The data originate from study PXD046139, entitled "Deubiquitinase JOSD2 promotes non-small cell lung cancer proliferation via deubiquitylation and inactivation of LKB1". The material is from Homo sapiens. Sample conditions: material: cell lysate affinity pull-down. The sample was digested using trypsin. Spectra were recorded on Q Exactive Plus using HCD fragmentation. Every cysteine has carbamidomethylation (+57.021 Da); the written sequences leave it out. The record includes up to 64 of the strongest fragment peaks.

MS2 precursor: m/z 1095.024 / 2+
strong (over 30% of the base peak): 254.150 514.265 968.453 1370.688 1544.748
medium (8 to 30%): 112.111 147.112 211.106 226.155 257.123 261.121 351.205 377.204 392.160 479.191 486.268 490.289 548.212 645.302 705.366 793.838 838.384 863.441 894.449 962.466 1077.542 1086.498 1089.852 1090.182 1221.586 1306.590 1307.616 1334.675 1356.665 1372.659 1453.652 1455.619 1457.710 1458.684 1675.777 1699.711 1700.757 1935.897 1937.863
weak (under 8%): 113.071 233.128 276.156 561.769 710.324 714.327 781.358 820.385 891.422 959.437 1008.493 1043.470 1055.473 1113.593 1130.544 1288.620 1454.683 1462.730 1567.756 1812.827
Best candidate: [+26.0157]-INPYMSSPCHIEMILTEK
Reliability: 85%
Calculated mass: 2188.0367 Da
Backbone bonds with an ion: 14 of 17
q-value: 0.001
From protein: Large ribosomal subunit protein uL22 (RPL17, P18621)
Location: 136-153
Neutral mass: 2188.033 Da
Order taken from the database: I1-N2, P8-C9, H10-I11
Fragment assignments: 112.111 = a1; 147.112 = y1; 226.155 = a2; 233.128 = internal PY-CO; 254.150 = b2; 261.121 = internal PY; 276.156 = y2; 351.205 = b3; 377.204 = y3; 392.160 = internal PYM; 486.268 = a4; 490.289 = y4; 514.265 = b4; 645.302 = b5; 714.327 = b6-H2O; 793.838 = b13++; 838.384 = y14++; 863.441 = y7; 959.437 = y16-H2O++; 968.453 = y16++; 1086.498 = parent-NH3++; 1113.593 = y9; 1370.688 = y11; 1455.619 = b12; 1457.710 = y12; 1544.748 = y13; 1675.777 = y14; 1812.827 = b15; 1935.897 = y16